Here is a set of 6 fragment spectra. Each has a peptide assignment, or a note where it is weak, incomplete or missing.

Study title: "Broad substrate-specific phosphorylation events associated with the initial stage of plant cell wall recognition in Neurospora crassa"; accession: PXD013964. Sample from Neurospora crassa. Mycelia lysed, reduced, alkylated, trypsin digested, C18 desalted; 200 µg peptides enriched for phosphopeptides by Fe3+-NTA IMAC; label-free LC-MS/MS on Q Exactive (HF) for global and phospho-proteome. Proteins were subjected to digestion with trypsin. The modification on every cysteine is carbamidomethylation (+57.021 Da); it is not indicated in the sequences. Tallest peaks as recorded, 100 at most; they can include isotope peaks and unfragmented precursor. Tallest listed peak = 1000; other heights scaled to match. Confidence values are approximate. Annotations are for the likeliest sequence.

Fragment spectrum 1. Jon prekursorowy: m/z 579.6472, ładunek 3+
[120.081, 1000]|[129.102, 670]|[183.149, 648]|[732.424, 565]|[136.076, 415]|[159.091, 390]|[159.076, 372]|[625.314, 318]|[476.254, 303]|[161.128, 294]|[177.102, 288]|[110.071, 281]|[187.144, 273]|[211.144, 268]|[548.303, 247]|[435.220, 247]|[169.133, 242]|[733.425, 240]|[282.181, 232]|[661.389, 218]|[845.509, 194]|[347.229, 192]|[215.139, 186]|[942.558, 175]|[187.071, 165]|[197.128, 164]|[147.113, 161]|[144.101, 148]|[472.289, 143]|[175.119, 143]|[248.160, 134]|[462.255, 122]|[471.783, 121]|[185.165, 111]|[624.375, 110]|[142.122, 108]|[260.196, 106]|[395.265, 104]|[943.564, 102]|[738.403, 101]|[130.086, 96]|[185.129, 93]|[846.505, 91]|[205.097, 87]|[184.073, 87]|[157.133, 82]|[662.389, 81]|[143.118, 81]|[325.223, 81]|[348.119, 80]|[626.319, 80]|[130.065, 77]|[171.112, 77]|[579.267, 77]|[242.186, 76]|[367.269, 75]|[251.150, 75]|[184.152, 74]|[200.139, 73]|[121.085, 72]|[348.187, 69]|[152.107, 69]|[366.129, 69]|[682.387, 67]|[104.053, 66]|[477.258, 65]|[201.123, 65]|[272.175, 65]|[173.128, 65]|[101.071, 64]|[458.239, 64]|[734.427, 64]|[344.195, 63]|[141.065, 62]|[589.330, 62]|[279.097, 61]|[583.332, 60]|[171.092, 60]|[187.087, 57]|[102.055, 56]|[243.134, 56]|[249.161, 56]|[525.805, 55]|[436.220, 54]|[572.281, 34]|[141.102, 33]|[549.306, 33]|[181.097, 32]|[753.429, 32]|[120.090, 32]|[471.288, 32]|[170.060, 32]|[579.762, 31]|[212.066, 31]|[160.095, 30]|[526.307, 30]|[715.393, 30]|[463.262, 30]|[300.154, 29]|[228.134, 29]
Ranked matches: none found

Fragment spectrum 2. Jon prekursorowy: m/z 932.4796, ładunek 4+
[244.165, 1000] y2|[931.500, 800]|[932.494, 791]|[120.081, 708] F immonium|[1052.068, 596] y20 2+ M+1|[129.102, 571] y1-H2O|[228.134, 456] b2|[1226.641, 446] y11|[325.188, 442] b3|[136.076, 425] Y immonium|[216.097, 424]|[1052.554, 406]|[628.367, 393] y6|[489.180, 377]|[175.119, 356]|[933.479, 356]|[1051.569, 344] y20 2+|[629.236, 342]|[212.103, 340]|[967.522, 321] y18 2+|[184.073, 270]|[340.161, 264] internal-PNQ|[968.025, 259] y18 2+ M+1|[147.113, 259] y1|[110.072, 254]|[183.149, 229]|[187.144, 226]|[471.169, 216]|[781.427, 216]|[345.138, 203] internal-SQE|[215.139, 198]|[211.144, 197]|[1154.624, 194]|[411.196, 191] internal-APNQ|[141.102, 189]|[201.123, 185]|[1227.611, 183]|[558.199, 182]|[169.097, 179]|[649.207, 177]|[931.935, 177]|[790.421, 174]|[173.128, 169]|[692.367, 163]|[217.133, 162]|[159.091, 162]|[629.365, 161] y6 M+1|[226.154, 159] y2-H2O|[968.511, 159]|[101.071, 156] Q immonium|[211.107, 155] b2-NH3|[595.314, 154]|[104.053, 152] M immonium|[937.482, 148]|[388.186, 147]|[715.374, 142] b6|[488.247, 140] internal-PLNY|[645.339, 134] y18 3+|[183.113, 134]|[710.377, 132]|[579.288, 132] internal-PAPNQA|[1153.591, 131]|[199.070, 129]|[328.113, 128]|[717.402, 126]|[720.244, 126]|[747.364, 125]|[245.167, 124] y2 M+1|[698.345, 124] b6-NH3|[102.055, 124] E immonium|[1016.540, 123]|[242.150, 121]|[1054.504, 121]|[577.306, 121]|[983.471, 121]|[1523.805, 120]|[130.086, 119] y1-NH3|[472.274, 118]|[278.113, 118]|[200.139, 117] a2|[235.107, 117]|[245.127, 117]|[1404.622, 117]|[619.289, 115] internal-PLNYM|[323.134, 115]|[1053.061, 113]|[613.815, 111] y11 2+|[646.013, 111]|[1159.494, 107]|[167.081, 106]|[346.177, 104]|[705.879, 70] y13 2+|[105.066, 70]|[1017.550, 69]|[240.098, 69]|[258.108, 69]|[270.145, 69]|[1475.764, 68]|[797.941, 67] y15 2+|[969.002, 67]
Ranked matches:
1. LNPLNYMFSSISQEPAPNQAIALPTERDPSSIPK isolated at M+1 [good, 85%]

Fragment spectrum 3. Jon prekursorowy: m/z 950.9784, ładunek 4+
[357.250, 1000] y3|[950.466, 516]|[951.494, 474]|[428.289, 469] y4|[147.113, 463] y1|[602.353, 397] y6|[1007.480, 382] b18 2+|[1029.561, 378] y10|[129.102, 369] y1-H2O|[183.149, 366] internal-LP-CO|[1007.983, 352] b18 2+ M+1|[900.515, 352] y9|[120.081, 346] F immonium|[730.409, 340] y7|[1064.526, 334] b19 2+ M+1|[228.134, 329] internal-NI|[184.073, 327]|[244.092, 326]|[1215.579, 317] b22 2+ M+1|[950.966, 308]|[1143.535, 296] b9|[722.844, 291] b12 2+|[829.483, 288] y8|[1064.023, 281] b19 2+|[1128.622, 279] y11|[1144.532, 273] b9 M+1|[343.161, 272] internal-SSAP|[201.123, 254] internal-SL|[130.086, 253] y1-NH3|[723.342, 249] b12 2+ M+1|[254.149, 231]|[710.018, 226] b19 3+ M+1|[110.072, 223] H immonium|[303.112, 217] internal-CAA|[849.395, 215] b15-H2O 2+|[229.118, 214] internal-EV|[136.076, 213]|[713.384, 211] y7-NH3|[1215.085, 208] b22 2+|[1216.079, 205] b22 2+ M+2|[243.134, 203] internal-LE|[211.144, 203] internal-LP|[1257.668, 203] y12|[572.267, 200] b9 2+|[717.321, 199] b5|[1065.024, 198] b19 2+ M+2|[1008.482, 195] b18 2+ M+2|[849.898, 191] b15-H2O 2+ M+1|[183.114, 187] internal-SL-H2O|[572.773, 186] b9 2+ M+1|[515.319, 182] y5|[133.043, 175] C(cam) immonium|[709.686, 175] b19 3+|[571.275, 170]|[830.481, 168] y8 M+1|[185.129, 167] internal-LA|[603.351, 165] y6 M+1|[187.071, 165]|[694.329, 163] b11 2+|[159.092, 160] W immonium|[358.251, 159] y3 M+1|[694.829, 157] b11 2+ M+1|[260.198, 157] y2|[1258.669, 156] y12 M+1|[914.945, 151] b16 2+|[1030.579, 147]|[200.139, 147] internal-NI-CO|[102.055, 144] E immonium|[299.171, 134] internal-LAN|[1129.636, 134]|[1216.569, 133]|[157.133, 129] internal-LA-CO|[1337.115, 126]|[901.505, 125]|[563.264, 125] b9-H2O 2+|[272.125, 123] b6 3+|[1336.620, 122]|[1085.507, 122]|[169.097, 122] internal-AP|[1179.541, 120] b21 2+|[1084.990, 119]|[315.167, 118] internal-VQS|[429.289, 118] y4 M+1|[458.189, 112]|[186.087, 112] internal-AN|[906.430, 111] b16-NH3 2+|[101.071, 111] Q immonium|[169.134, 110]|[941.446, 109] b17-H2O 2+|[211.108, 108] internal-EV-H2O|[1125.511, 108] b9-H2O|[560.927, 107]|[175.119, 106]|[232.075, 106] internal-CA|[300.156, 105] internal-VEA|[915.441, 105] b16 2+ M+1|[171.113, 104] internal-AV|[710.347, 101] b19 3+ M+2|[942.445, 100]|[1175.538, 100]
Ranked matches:
1. WQQHHPESLPFGPSSLANICAALEVEAVQSSAPIK isolated at M+2 [firm, 99%]

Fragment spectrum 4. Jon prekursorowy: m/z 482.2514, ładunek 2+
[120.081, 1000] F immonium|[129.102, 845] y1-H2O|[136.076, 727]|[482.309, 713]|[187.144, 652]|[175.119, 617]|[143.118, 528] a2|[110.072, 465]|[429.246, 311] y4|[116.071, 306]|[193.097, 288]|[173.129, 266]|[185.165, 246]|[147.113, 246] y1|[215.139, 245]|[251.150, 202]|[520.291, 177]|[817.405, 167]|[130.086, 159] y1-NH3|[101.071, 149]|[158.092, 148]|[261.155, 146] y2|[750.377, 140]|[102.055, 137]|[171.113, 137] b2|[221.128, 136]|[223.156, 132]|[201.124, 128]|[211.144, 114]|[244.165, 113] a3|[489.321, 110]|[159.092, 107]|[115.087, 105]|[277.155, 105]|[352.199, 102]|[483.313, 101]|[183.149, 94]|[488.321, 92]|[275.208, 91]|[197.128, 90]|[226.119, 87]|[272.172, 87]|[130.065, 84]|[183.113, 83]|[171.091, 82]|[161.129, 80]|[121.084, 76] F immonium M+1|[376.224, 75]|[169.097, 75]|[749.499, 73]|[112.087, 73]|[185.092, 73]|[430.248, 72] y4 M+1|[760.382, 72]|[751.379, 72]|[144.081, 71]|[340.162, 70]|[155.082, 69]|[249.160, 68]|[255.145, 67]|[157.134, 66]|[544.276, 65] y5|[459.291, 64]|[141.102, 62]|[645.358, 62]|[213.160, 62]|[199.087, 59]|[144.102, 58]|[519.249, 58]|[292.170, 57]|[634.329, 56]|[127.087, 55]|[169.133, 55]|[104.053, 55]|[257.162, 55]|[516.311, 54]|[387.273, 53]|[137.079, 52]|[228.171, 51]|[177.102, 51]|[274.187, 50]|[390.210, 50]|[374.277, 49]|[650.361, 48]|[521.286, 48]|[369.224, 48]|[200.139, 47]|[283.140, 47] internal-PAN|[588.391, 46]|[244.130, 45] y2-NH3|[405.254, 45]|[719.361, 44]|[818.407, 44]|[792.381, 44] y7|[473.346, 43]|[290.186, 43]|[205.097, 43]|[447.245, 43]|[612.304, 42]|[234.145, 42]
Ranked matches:
1. GITFDPANK isolated at M+1 [fair, 80%]

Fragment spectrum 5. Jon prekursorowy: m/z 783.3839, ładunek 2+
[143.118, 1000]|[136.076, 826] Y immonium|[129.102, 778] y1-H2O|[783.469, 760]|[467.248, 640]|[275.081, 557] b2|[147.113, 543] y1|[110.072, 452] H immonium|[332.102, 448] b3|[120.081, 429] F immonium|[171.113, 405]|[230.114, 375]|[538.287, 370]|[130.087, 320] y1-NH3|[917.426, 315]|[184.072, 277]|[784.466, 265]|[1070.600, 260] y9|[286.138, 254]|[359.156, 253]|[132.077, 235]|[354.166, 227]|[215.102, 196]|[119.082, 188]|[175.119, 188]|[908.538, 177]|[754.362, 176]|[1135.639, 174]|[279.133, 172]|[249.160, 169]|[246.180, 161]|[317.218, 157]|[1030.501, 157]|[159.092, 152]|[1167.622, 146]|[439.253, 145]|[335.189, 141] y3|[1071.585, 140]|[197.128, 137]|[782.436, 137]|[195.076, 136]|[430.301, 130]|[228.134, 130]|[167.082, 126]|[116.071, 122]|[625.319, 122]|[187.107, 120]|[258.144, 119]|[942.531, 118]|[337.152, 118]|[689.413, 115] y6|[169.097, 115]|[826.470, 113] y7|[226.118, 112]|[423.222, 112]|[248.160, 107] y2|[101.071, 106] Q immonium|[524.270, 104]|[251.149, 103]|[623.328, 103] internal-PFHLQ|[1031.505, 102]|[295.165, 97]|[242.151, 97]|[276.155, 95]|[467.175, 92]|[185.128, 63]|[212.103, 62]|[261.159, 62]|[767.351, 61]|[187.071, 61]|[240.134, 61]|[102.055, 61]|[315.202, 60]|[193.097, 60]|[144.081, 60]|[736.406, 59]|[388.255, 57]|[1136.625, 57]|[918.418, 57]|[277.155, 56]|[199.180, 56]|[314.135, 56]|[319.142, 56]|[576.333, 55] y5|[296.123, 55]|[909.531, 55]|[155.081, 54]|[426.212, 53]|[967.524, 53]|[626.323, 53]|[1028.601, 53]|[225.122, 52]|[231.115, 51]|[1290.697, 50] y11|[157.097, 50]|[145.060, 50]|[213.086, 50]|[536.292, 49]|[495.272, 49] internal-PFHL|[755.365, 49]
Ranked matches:
1. NCGYPFHLQISTK isolated at M+1 [firm, 99%]

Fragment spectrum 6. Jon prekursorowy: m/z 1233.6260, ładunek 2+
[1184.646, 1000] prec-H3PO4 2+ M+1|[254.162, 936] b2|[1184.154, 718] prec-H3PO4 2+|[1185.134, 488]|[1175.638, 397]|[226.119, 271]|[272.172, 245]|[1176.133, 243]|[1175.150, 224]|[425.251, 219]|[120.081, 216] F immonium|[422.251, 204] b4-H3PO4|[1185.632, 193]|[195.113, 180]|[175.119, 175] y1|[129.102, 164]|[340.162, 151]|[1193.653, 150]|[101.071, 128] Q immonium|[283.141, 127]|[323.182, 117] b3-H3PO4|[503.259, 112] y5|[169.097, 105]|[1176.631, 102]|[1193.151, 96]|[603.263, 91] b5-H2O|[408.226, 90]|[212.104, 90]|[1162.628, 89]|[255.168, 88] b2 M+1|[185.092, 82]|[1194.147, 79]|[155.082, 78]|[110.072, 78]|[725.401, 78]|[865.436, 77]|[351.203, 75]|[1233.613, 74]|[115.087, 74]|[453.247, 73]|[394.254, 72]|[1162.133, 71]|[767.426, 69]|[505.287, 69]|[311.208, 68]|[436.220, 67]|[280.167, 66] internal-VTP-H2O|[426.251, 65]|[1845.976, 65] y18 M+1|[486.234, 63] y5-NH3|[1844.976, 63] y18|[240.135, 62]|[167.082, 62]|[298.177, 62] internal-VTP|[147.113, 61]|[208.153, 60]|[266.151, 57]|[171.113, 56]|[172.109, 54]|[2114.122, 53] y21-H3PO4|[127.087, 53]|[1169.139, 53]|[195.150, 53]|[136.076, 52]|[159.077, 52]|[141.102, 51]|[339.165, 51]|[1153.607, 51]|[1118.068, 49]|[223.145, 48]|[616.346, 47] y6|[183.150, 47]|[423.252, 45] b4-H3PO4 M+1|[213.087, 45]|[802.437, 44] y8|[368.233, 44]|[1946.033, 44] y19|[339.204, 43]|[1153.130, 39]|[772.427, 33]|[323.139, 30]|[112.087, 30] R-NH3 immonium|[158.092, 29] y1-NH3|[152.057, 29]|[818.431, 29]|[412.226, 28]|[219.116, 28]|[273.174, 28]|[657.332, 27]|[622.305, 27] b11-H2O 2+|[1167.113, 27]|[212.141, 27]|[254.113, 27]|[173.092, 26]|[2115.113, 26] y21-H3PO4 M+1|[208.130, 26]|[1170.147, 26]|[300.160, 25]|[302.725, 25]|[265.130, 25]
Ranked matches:
1. RPS(+79.97)VTPISQQSAFAISVLPSSGR isolated at M+1 [good, 90%]